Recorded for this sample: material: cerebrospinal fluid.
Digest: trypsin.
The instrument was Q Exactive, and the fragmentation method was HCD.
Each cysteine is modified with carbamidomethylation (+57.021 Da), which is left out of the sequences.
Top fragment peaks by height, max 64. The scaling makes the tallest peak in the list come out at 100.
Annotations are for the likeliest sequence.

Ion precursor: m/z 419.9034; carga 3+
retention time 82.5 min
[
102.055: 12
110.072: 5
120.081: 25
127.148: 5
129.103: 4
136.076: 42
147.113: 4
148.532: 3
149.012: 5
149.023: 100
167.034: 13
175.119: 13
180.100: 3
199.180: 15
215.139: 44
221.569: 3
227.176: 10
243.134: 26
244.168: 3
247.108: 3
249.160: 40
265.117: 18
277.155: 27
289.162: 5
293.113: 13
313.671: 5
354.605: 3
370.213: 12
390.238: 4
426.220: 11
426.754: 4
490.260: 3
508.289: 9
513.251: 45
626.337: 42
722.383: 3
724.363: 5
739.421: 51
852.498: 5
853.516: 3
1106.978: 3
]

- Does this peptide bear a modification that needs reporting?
  No.

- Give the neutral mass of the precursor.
  (m/z − 1.00728) × 3 = 1256.688 Da.

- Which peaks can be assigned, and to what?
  [(175.119, "y1"), (289.162, "y2"), (426.220, "y3"), (513.251, "y4"), (626.337, "y5"), (313.671, "y5²⁺"), (739.421, "y6"), (370.213, "y6²⁺"), (852.498, "y7"), (426.754, "y7²⁺"), (508.289, "y8²⁺"), (243.134, "b2"), (722.383, "y6-NH3"), (215.139, "a2"), (199.180, "int. LL-CO"), (227.176, "int. LL"), (249.160, "int. YL-CO"), (265.117, "int. EY-CO"), (277.155, "int. YL"), (293.113, "int. EY"), (390.238, "int. YLL"), (102.055, "imm. E"), (110.072, "imm. H"), (136.076, "imm. Y")]

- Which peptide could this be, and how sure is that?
  LEYLLLSHNR
Estimated probability: 99%

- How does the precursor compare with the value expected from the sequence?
  The calculated m/z is 419.9032, so the error is +0.5 ppm.

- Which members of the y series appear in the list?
  y1, y2, y3, y4, y5, y6, y7 and y8.

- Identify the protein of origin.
  Insulin-like growth factor-binding protein complex acid labile subunit (EGK_12354, G7NQT2), residues 517 to 526; it is shared, with other genes numbering 1.

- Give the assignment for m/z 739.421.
  The peak at m/z 739.421 belongs to y6, i.e. the last 6 residues (LLSHNR), charge 1+.